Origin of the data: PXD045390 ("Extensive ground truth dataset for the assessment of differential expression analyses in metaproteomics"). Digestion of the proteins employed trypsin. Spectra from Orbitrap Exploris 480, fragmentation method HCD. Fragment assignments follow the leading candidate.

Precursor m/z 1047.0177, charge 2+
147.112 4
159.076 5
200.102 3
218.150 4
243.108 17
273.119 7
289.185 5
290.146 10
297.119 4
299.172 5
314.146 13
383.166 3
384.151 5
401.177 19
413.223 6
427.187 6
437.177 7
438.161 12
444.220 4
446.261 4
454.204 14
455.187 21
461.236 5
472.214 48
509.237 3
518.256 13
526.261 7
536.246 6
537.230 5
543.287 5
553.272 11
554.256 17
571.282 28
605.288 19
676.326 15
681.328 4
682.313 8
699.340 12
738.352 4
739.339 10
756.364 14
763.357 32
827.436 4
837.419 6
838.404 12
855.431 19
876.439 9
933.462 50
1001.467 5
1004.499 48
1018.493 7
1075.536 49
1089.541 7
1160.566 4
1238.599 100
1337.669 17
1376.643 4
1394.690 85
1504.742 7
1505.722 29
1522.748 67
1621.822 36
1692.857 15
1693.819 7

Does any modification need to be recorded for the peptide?
None.

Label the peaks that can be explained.
147.112 → y1 +K
218.150 → y2 +A
289.185 → y3 +A
461.236 → y5 +GD
518.256 → y6 +G
605.288 → y7 +S
676.326 → y8 +A
763.357 → y9 +S
876.439 → y10 +L
933.462 → y11 +G
1004.499 → y12 +A
1075.536 → y13 +A
1238.599 → y14 +Y
1337.669 → y15 +V
1394.690 → y16 +G
1522.748 → y17 +Q
1621.822 → y18 +V
1692.857 → y19 +A
159.076 → b2 +SA
273.119 → b3 +N
401.177 → b4 +Q
472.214 → b5 +A
571.282 → b6 +V
699.340 → b7 +Q
756.364 → b8 +G
855.431 → b9 +V
1018.493 → b10 +Y
1089.541 → b11 +A
1160.566 → b12 +A
1504.742 → y17-H2O
1505.722 → y17-NH3
383.166 → b4-H2O
384.151 → b4-NH3
454.204 → b5-H2O
455.187 → b5-NH3
553.272 → b6-H2O
554.256 → b6-NH3
681.328 → b7-H2O
682.313 → b7-NH3
738.352 → b8-H2O
739.339 → b8-NH3
837.419 → b9-H2O
838.404 → b9-NH3
1001.467 → b10-NH3
444.220 → a5
543.287 → a6
827.436 → a9
200.102 → internal QA
243.108 → internal NQ
299.172 → internal QAV
314.146 → internal ANQ

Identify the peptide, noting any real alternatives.
* SANQAVQGVYAAGLSASGGDAAK, secure